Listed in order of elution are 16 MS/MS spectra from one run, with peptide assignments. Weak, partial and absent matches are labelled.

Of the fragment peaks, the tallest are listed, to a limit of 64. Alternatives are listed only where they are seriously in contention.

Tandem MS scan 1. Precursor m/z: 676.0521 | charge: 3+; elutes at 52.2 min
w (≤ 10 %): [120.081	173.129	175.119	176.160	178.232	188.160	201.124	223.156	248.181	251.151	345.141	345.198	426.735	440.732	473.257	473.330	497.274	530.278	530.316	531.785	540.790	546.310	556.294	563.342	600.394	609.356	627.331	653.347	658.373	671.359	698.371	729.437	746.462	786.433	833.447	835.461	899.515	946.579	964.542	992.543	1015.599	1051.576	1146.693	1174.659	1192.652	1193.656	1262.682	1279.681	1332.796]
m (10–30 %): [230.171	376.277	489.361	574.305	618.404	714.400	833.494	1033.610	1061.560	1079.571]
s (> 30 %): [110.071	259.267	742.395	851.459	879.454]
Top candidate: [TMT6plex]-DQTPAHLSLSQELK[TMT6plex] with an M+1 precursor - confident
Bond coverage: 13 of 13 | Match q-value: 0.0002 | From protein: Iron-sulfur cluster assembly protein SufD (sufD, O32165) | Location: 97-110
Fragment annotation:
Imm-H: 110.071
int LS-CO: 173.129
int LS: 201.124
int HL-CO: 223.156
tag ion: 230.171
int HL: 251.151
int SQE: 345.141
b1: 345.198
y1: 376.277
b2: 473.257
y2: 489.361
a3: 546.310
b3-H2O: 556.294
b3: 574.305
y3-H2O: 600.394
y3: 618.404
b4-H2O: 653.347
b4: 671.359
a5: 714.400
y4-NH3: 729.437
b5: 742.395
y4: 746.462
y5: 833.494
a6: 851.459
b6: 879.454
y6: 946.579
a7: 964.542
b7: 992.543
y7-H2O: 1015.599
y7: 1033.610
a8: 1051.576
b8-H2O: 1061.560
b8: 1079.571
y8: 1146.693
b9: 1192.652
b9 13C: 1193.656
b10: 1279.681

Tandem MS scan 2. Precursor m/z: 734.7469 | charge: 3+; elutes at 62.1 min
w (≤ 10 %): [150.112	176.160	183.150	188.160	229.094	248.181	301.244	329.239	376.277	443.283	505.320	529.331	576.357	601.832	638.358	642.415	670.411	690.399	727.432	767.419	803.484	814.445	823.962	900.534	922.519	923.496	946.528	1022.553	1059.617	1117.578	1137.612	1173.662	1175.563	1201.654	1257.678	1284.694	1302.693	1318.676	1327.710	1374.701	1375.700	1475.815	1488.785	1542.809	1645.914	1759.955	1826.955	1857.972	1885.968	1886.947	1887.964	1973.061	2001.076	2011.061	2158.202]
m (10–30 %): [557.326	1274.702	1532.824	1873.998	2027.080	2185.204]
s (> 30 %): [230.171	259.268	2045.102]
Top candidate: not identified

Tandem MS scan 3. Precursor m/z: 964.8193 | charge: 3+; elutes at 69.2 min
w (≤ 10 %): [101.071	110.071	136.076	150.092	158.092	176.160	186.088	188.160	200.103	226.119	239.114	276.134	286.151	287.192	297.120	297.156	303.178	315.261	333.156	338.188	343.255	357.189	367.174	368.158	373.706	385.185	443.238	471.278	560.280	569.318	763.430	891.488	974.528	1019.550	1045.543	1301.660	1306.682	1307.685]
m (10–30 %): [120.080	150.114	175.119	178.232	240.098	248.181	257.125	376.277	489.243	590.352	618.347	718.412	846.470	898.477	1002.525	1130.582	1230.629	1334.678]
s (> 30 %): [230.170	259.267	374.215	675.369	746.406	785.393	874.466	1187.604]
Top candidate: [TMT6plex]-GPSFGAQQQGFQQAGQFLPQAN[Deamidated]AGAR with an M+1 precursor - fairly confident
Bond coverage: 20 of 25 | From protein: Uncharacterized protein YqfQ (yqfQ, P54474) | Location: 35-60
Fragment annotation:
Imm-Q: 101.071
Imm-F: 120.080
y1-NH3: 158.092
y1: 175.119
int QG: 186.088
int AQ: 200.103
int PQ: 226.119
tag ion: 230.170
int QQ: 257.125
int FQ: 276.134
y3-NH3: 286.151
b1: 287.192
int PQA: 297.156
y3: 303.178
int QGF: 333.156
y4-NH3: 357.189
y4: 374.215
int QQQ: 385.185
b3: 471.278
y5: 489.243
y6: 560.280
a4: 590.352
b4: 618.347
b5: 675.369
a6: 718.412
b6: 746.406
y8: 785.393
a7: 846.470
b7: 874.466
y9: 898.477
a8: 974.528
b8: 1002.525
y10: 1045.543
b9: 1130.582
b10: 1187.604
y12: 1230.629
y13: 1301.660
a11: 1306.682
a11 13C: 1307.685
b11: 1334.678

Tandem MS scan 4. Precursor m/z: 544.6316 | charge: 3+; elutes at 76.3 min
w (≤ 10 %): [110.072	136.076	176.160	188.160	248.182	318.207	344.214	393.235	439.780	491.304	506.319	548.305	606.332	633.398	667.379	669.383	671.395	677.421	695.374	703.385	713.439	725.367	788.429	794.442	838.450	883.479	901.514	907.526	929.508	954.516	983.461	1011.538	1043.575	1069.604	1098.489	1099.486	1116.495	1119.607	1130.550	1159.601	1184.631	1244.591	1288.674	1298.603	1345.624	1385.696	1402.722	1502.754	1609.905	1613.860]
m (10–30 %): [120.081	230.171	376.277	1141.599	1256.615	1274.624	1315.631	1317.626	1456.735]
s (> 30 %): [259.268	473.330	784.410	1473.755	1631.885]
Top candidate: [TMT6plex]-NFGFVIPDDK[TMT6plex] with a sodium ion in place of a proton (+21.982 Da); the site is not settled - fairly confident
From protein: Ribonuclease R (rnr, O32231) | Location: 149-158
Fragment annotation:
Imm-F: 120.081
tag ion: 230.171
b1: 344.214
y1: 376.277
y2: 491.304
b3: 548.305
a4: 667.379
b4: 695.374
y4: 725.367
b5: 794.442
y5: 838.450
b6: 907.526
b8: 1141.599
b9: 1256.615
y9: 1288.674
precursor: 1631.885

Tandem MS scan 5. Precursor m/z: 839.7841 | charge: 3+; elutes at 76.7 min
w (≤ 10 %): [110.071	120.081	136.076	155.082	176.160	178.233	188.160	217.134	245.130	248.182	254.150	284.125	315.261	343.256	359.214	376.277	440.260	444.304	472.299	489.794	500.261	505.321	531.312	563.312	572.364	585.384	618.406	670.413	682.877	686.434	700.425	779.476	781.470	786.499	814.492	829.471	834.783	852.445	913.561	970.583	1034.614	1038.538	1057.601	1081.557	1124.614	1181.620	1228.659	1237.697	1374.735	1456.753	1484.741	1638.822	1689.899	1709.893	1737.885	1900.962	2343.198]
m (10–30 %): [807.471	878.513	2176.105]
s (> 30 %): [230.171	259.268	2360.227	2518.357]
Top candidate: unknown

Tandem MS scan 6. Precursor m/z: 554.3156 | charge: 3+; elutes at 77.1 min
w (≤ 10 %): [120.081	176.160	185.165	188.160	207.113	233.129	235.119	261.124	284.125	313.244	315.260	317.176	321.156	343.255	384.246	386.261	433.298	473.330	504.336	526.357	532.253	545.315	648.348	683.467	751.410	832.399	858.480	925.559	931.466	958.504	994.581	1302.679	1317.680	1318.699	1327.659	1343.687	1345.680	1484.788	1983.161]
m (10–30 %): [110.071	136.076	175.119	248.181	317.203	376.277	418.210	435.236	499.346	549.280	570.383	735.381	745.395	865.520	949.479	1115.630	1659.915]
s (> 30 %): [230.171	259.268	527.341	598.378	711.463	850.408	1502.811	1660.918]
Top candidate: [TMT6plex]-SPIALVN[Deamidated]SVNPYR with an M+1 precursor - fairly confident
Bond coverage: 10 of 12 | From protein: Threonine synthase (thrC, P04990) | Location: 146-158
Fragment annotation:
Imm-Y: 136.076
y1: 175.119
tag ion: 230.171
int PY-CO: 233.129
int PY: 261.124
b1: 317.203
y2-NH3: 321.156
a2: 386.261
y3-NH3: 418.210
y3: 435.236
a3: 499.346
b3: 527.341
y4-NH3: 532.253
y4: 549.280
a4: 570.383
b4: 598.378
y5: 648.348
a5: 683.467
b5: 711.463
y6: 735.381
y7-H2O: 832.399
y7: 850.408
b7: 925.559
y8-H2O: 931.466
y8: 949.479
b8-H2O: 994.581

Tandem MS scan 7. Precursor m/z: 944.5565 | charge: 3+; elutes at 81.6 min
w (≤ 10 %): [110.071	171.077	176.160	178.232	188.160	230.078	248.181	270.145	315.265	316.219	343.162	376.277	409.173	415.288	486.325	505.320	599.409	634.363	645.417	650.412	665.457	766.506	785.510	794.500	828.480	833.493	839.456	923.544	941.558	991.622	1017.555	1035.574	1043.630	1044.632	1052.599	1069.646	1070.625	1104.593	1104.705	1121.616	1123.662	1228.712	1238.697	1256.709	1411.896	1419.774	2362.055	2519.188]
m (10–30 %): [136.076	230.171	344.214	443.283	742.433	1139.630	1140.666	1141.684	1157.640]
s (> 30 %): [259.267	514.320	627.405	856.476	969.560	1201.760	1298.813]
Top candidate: [TMT6plex]-NVALN[Deamidated]NLTSVYIPPIK[TMT6plex]EEK[TMT6plex] with an M+1 precursor - fairly confident
Bond coverage: 17 of 18 | From protein: Uncharacterized protein YabN (yabN, P37556) | Location: 209-227
Fragment annotation:
Imm-Y: 136.076
int N[Deamidated]N: 230.078
tag ion: 230.171
a1: 316.219
int LN[Deamidated]N: 343.162
b1: 344.214
y1: 376.277
a2: 415.288
b2: 443.283
a3: 486.325
y2: 505.320
b3: 514.320
a4: 599.409
b4: 627.405
y3: 634.363
int PPIK[TMT6plex]: 665.457
b5: 742.433
int PPIK[TMT6plex]E: 794.500
a6: 828.480
b6-NH3: 839.456
b6: 856.476
int PPIK[TMT6plex]EE: 923.544
b7: 969.560
y4: 991.622
b8-H2O: 1052.599
y5: 1104.705
b9-H2O: 1139.630
b9: 1157.640
y6: 1201.760
a10: 1228.712
b10-H2O: 1238.697
b10: 1256.709
y7: 1298.813
y8: 1411.896
b11: 1419.774

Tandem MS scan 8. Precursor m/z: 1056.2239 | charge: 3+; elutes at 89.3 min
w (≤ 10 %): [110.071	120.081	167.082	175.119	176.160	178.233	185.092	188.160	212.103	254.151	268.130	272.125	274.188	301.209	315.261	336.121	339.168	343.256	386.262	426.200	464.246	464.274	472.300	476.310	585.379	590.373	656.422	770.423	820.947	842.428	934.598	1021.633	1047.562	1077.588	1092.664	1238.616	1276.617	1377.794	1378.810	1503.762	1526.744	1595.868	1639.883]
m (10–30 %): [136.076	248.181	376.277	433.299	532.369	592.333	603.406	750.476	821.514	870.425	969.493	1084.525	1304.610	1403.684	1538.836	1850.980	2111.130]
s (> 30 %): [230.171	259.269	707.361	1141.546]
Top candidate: [TMT6plex]-AYQN[Deamidated]YVDGYVVATNPSTASIAFAVGK[TMT6plex] with an M+1 precursor - fairly confident
Bond coverage: 20 of 25 | From protein: Putative sporulation hydrolase CotR (cotR, O06996) | Location: 163-188
Fragment annotation:
Imm-F: 120.081
Imm-Y: 136.076
int PS-H2O: 167.082
int PS: 185.092
int NP: 212.103
tag ion: 230.171
int VDG: 272.125
b1: 301.209
int DGY: 336.121
y1: 376.277
y2: 433.299
b2: 464.274
y3: 532.369
b3: 592.333
y4: 603.406
b4: 707.361
y5: 750.476
y6: 821.514
a5: 842.428
b5: 870.425
y7: 934.598
b6: 969.493
y8: 1021.633
b7: 1084.525
y9: 1092.664
b8: 1141.546
a9: 1276.617
b9: 1304.610
y12: 1377.794
b10: 1403.684

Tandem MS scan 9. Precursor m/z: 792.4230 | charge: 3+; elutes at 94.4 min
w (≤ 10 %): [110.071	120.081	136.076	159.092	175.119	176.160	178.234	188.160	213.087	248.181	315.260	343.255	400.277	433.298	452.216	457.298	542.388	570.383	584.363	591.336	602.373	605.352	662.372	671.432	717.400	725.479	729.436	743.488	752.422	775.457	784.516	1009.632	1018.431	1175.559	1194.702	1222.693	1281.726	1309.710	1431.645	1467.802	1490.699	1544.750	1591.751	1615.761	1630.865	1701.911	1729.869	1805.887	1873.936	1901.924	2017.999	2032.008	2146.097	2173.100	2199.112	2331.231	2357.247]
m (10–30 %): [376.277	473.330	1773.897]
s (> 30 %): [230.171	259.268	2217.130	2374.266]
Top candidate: [TMT6plex]-LGGLTITSVESWYDEPK[TMT6plex] with a sodium ion in place of a proton (+21.982 Da); the site is not settled - fairly confident
From protein: Coproporphyrin III ferrochelatase (cpfC, P32396) | Location: 136-152
Fragment annotation:
Imm-Y: 136.076
Imm-W: 159.092
tag ion: 230.171
a1: 315.260
b1: 343.255
y1: 376.277
b2: 400.277
b3: 457.298
y2: 473.330
a4: 542.388
b4: 570.383
y3-H2O: 584.363
y3: 602.373
b5: 671.432
y4: 717.400
b6: 784.516
a10: 1194.702
b10: 1222.693
y10: 1490.699
y11: 1591.751
b14: 1773.897
y13: 1805.887
y14-NH3: 1901.924

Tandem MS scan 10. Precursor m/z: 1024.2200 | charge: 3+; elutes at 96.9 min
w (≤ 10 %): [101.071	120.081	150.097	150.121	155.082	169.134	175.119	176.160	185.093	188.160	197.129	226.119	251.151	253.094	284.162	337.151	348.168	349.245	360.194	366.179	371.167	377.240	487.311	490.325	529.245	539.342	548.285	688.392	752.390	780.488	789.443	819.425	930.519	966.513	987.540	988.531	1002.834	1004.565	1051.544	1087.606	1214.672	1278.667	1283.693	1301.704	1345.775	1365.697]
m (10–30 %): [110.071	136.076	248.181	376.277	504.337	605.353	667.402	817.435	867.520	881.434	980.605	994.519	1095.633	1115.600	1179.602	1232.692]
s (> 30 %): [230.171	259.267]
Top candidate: [TMT6plex]-FLDM[Oxidation]EIGQVSPVYLHDLSLYQK[TMT6plex] with an M+1 precursor - confident
Bond coverage: 19 of 21 | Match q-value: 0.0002 | From protein: DNA replication and repair protein RecF (recF, P05651) | Location: 134-155
Fragment annotation:
Imm-Q: 101.071
Imm-H: 110.071
Imm-F: 120.081
Imm-Y: 136.076
int PV-CO: 169.134
int SP: 185.093
int PV: 197.129
tag ion: 230.171
int LH: 251.151
int HD: 253.094
int VSP: 284.162
a1: 349.245
int PVY: 360.194
int LHD: 366.179
y1: 376.277
b1: 377.240
y2-NH3: 487.311
b2: 490.325
y2: 504.337
int YLHD: 529.245
b3: 605.353
y3: 667.402
b4-CH4SO: 688.392
b4: 752.390
y4: 780.488
b5-CH4SO: 817.435
y5: 867.520
b5: 881.434
b6-CH4SO: 930.519
y6: 980.605
b7-CH4SO: 987.540
b6: 994.519
b7: 1051.544
y7: 1095.633
b8-CH4SO: 1115.600
b8: 1179.602
y8-H2O: 1214.672
y8: 1232.692
b9: 1278.667
b10-CH4SO: 1301.704
y9: 1345.775
b10: 1365.697

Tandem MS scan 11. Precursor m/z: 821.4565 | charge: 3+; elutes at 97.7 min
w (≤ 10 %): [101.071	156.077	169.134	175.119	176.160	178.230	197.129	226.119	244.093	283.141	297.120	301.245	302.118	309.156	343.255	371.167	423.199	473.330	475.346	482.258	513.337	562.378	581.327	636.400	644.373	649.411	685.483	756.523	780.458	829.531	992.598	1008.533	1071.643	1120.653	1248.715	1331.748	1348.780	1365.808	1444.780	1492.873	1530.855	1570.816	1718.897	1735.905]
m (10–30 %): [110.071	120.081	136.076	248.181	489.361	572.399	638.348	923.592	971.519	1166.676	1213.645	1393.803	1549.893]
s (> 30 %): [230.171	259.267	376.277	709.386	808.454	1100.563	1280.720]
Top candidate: [TMT6plex]-DHVGAVYELLN[Deamidated]EAAIM[Oxidation]IK[TMT6plex] with an M+1 precursor - leaning; or [TMT6plex]-DHVGAVYELLNEAAIM[Oxidation]IK[TMT6plex] with an M+2 precursor - doubtful
From protein: Uncharacterized protein YtxK (ytxK, P37876) | Location: 4-21
Fragment annotation for the first candidate:
Imm-H: 110.071
Imm-Y: 136.076
tag ion: 230.171
y1: 376.277
b2: 482.258
y2: 489.361
y3-CH4SO: 572.399
b3: 581.327
y3: 636.400
b4: 638.348
y4-CH4SO: 685.483
b5: 709.386
y5-CH4SO: 756.523
a6: 780.458
b6: 808.454
b7: 971.519
b8: 1100.563
b9: 1213.645
y9: 1248.715

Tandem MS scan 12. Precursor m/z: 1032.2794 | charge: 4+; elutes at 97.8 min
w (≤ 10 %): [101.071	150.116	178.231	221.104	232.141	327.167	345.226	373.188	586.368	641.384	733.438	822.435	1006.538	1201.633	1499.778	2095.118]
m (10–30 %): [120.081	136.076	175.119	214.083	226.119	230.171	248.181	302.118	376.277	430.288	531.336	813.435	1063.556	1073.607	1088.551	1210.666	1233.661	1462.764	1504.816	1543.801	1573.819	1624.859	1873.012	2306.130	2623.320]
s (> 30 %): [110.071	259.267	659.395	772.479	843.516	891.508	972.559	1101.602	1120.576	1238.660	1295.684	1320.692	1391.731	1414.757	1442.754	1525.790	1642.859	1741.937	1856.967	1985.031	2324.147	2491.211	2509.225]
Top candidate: [TMT6plex]-SLTQLAEEHGFTVVN[Deamidated]QHSDANIIASIGGDGTFLQAVR - tentative; or [TMT6plex]-SLTQLAEEHGFTVVNQHSDAN[Deamidated]IIASIGGDGTFLQAVR - doubtful; or [TMT6plex]-SLTQLAEEHGFTVVNQ[Deamidated]HSDANIIASIGGDGTFLQAVR - doubtful
From protein: NAD kinase 2 (nadK2, O34934) | Location: 24-60
Fragment annotation for the first candidate:
Imm-Q: 101.071
Imm-H: 110.071
Imm-F: 120.081
y1: 175.119
tag ion: 230.171
y3: 345.226
b2: 430.288
b3: 531.336
y5: 586.368
b4-H2O: 641.384
b4: 659.395
y6: 733.438
b5: 772.479
b6: 843.516
y8: 891.508
b7: 972.559
y9: 1006.538
y10: 1063.556
a8: 1073.607
b8: 1101.602
y11: 1120.576
a9: 1210.666
y12: 1233.661
b9: 1238.660
b10: 1295.684
y13: 1320.692
y14: 1391.731
a11: 1414.757
b11: 1442.754
y15: 1504.816
b12-H2O: 1525.790
b12: 1543.801
b13-H2O: 1624.859
b13: 1642.859
b14: 1741.937
b15: 1856.967
b16: 1985.031
b19-H2O: 2306.130
b19: 2324.147
b21-H2O: 2491.211
b21: 2509.225

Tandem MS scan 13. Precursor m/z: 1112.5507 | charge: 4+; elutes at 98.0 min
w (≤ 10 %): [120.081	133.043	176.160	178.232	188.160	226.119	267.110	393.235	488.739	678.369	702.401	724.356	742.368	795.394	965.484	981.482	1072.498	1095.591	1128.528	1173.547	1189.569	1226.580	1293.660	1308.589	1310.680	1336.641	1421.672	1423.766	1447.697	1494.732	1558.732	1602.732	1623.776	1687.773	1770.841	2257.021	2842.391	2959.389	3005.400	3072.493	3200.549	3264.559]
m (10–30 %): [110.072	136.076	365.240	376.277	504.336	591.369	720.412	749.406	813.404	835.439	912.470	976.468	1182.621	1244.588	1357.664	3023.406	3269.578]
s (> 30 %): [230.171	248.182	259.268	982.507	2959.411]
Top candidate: [TMT6plex]-YM[Oxidation]TTAYC[Carbamidomethyl]TALHEFSHESLYQDIK[TMT6plex]SIFDESQK[TMT6plex] with an M+1 precursor - fairly confident; or [TMT6plex]-YM[Oxidation]TTAYC[Carbamidomethyl]TALHEFSHESLYQ[Deamidated]DIK[TMT6plex]SIFDESQK[TMT6plex] - doubtful
Bond coverage: 16 of 30 | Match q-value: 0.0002 | From protein: Spore coat protein (SC09_contig4orf00349, A0A0D1KQX4) | Location: 36-66
Fragment annotation for the first candidate:
Imm-H: 110.072
Imm-F: 120.081
Imm-C(cam): 133.043
Imm-Y: 136.076
tag ion: 230.171
int HE: 267.110
a1: 365.240
y1: 376.277
b1: 393.235
y2: 504.336
y3: 591.369
b4-CH4SO: 678.369
y4-H2O: 702.401
y4: 720.412
b4-H2O: 724.356
b4: 742.368
b5-CH4SO: 749.406
b5-H2O: 795.394
b5: 813.404
y5: 835.439
b6-CH4SO: 912.470
y6-NH3: 965.484
b6: 976.468
y6: 982.507
b7-CH4SO: 1072.498
y7: 1095.591
b8-CH4SO: 1173.547
y8: 1182.621
b9-CH4SO: 1244.588
b9: 1308.589
b10-CH4SO: 1357.664
b10: 1421.672
b11-CH4SO: 1494.732
b11: 1558.732
b12-CH4SO: 1623.776
b12: 1687.773
b13-CH4SO: 1770.841

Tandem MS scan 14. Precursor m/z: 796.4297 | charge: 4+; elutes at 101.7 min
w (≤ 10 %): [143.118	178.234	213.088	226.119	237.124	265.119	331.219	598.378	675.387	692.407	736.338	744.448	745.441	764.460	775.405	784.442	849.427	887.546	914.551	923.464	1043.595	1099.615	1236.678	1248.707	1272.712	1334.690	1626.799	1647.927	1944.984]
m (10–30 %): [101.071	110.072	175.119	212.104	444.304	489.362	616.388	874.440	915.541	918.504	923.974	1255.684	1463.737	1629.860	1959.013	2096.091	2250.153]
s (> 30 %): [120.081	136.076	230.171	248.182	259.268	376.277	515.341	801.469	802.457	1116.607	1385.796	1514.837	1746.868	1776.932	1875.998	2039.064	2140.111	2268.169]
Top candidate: [TMT6plex]-TLATQ[Deamidated]GIQTYVFDELRPTPELSFAVR - tentative; or [TMT6plex]-TLATQGIQ[Deamidated]TYVFDELRPTPELSFAVR - doubtful; or [TMT6plex]-TLATQGIQTYVFDELRPTPELSFAVR with an M+1 precursor - doubtful
From protein: Phosphoglucomutase (pgcA, P18159) | Location: 108-133
Fragment annotation for the first candidate:
Imm-Q: 101.071
Imm-F: 120.081
Imm-Y: 136.076
y1: 175.119
tag ion: 230.171
int TY-CO: 237.124
int TY: 265.119
b1: 331.219
b2: 444.304
b3: 515.341
b4-H2O: 598.378
b4: 616.388
y6-NH3: 675.387
y6: 692.407
b6-H2O: 784.442
b6: 802.457
a7: 887.546
b7: 915.541
y8: 918.504
b8: 1043.595
y10: 1116.607
y11-NH3: 1255.684
y11: 1272.712
y23++: 1334.690
y12: 1385.796
y13: 1514.837
y14: 1629.860
y15: 1776.932
y16: 1875.998
y17: 2039.064
y18: 2140.111
y19-H2O: 2250.153
y19: 2268.169

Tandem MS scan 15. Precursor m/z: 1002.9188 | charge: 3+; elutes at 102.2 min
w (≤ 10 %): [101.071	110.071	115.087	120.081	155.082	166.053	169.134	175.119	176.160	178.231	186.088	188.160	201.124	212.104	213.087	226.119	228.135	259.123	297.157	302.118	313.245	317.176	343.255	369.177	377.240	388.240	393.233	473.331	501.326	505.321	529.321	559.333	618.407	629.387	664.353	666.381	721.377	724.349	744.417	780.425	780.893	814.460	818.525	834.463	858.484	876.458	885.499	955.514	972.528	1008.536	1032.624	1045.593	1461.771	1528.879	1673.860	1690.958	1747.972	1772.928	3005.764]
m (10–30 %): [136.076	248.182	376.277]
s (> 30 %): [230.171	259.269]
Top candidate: [TMT6plex]-FSAEGIIEK[TMT6plex]QEGLIDVTVLEK[TMT6plex] with an M+1 precursor - fairly confident
Bond coverage: 11 of 20 | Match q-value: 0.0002 | From protein: Heme-degrading monooxygenase HmoA (hmoA, O31534) | Location: 22-42
Fragment annotation:
Imm-Q: 101.071
Imm-F: 120.081
tag ion: 230.171
y1: 376.277
b1: 377.240
y2: 505.321
y3: 618.407
b4: 664.353
b5: 721.377
y5: 818.525
b6: 834.463
y7: 1032.624
b11: 1690.958
b12: 1747.972
precursor: 3005.764

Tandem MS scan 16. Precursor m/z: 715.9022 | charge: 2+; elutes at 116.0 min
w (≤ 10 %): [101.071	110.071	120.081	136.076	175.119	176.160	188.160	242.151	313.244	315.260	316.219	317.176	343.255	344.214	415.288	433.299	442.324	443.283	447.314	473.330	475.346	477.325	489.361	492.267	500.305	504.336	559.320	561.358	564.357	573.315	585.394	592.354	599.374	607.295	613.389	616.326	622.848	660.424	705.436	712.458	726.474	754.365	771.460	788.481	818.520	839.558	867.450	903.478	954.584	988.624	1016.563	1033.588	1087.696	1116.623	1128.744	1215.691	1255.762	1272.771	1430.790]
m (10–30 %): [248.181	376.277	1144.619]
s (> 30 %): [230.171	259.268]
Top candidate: [TMT6plex]-FN[Deamidated]DFITSK[TMT6plex] - tentative
Fragment annotation:
Imm-F: 120.081
tag ion: 230.171
y1: 376.277
b2: 492.267
y3: 564.357
b3: 607.295
b4: 754.365
b5: 867.450
precursor: 1430.790

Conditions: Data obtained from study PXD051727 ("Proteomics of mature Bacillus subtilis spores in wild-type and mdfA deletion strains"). The sample was obtained from Bacillus subtilis PY79. Conditions of this sample: strain: PY79; material: mature spores; extract: high pH reversed-phase peptide fraction; fraction: 5. Enzyme: trypsin. Which instrument? Orbitrap Fusion.